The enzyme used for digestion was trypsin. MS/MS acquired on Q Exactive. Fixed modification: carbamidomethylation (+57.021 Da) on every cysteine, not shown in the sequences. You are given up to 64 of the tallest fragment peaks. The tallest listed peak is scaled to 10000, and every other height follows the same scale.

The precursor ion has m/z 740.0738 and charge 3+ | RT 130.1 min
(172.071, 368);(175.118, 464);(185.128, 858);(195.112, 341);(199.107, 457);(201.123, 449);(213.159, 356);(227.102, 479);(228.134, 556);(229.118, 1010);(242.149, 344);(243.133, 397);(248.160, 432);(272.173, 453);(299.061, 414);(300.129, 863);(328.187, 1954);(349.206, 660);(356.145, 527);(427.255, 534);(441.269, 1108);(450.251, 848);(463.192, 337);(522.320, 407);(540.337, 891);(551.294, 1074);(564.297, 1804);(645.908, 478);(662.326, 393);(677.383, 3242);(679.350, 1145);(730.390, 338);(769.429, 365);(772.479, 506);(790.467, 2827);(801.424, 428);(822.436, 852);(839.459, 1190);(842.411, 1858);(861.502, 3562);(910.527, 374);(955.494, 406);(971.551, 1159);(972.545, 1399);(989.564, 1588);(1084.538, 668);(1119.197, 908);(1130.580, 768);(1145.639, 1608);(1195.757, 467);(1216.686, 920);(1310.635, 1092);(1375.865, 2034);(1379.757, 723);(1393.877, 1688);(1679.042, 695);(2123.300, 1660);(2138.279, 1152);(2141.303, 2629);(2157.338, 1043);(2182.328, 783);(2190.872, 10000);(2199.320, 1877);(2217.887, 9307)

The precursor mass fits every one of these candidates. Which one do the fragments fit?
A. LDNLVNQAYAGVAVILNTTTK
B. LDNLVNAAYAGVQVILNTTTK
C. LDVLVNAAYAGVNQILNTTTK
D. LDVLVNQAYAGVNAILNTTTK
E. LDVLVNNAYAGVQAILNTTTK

Chosen: E (LDVLVNNAYAGVQAILNTTTK).

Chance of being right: 0.99
Fragment matches: 248.160 = y2, 349.206 = y3, 450.251 = y4, 564.297 = y5, 677.383 = y6, 790.467 = y7, 861.502 = y8, 989.564 = y9, 1145.639 = y11, 1216.686 = y12, 1379.757 = y13, 229.118 = b2, 328.187 = b3, 441.269 = b4, 540.337 = b5, 839.459 = b8, 1130.580 = b11, 971.551 = y9-H2O, 822.436 = b8-NH3, 201.123 = a2, 228.134 = internal-AGV, 300.129 = internal-NNA, 463.192 = internal-NNAY
Another precursor seems to contribute: ALLELQLEPEELYQTFQR (3+, m/z 740.72): 175.118 = y1, 185.128 = b2, 427.255 = b4, 551.294 = y4, 679.350 = y5, 842.411 = y6, 910.527 = b8, 955.494 = y7, 1084.538 = y8, 1310.635 = y10